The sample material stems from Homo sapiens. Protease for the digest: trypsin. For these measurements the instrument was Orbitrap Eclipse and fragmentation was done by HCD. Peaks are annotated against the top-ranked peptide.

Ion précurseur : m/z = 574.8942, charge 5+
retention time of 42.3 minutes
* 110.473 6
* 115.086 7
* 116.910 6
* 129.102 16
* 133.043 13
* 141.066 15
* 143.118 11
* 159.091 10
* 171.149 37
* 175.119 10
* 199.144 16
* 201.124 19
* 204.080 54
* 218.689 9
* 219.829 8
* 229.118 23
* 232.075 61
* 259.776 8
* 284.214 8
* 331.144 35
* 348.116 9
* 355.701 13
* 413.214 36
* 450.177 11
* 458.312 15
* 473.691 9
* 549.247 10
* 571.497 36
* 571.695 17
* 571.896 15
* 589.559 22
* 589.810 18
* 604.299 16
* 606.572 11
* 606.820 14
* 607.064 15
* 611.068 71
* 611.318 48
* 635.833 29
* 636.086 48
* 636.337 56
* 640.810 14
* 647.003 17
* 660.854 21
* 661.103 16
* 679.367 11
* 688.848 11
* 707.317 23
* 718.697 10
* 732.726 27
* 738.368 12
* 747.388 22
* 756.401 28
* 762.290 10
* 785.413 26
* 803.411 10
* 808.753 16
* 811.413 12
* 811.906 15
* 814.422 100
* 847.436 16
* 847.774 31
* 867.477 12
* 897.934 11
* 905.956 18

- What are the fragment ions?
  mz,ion
175.119,y1 +R
458.312,y4 +AVL
355.701,y6(2+) +HD
413.214,y7(2+) +D
905.956,y16(2+)
604.299,y16(3+)
647.003,y17(3+) +K
732.726,y20(3+) +GSL
756.401,y21(3+) +A
785.413,y22(3+) +S
814.422,y23(3+) +S
847.436,y24(3+) +V
232.075,b2 +C(cam)A
331.144,b3 +V
738.368,b15(2+)
133.043,a1
204.080,a2
571.497,parent-NH3(5+)
571.695,parent-NH3(5+) M+1
571.896,parent-NH3(5+) M+2
847.774,y24(3+) M+1

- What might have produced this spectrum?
  1) C(cam)AVVSSAGSLKSSQLGREIDDHDAVLR, 0.99

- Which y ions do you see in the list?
  y1, y4, y6, y7, y16, y17, y20, y21, y22, y23 and y24.

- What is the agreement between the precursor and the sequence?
  The error is -0.2 ppm, given a calculated m/z of 574.8943.

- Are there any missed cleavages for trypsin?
  2: after K11 and R17.

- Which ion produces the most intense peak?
  That peak, m/z 814.422, is y23(3+): the last 23 residues (SSAGSLKSSQLGREIDDHDAVLR), charge 3+.